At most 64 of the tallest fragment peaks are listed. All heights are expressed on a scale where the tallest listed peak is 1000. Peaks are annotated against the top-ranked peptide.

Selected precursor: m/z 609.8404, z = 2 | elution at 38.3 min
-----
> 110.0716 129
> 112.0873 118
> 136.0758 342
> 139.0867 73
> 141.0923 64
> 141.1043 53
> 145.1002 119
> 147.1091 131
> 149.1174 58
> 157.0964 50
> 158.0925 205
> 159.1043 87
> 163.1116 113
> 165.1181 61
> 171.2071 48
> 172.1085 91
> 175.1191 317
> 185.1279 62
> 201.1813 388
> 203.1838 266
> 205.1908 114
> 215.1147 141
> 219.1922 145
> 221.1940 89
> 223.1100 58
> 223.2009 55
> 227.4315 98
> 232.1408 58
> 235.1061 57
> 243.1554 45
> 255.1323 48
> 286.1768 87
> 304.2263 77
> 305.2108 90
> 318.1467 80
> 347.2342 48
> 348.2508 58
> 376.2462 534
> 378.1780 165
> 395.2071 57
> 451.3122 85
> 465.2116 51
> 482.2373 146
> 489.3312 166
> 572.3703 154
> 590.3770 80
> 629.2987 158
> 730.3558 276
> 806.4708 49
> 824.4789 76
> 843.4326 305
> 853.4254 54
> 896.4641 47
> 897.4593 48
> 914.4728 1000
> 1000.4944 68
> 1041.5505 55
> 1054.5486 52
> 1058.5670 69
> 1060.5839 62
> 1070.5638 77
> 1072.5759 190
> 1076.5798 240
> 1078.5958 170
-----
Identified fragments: y1 +R 175.12, y2 +G 232.14, y3 +Y 395.21, y4 +S 482.24, y5 +F 629.30, y6 +T 730.36, y7 +L 843.43, b1 +[iTRAQ8plex]-A 376.25, b2 +L 489.33, b3 +T 590.38, b5 +FS 824.48, y1-NH3 158.09, y2-NH3 215.11, y3-NH3 378.18, y4-NH3 465.21, b3-H2O 572.37, b5-H2O 806.47, a1 348.25, imm(R-NH3) 112.09, imm(Y) 136.08, whole tag 305.21
Likeliest peptide: [iTRAQ8plex]-ALTFSYGR (prob. 0.99)
Molecular formula: C49[13C]7H87N14[15N]O15
Theoretical neutral mass: 1217.6711 Da
Precursor mass error: -4.0 ppm
Cleavages seen: 7 of 7
Termini: one end was not made by the enzyme

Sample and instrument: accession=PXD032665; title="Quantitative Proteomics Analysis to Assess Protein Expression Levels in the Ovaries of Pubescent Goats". Origin (species): Capra hircus. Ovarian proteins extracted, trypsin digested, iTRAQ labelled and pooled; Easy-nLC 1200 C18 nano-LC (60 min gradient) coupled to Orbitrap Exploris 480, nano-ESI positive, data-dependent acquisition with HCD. Sample conditions: strain: Anhui white goat; material: ovary; itraq mix: prepubertal and pubertal ovaries. Digestion enzyme: trypsin.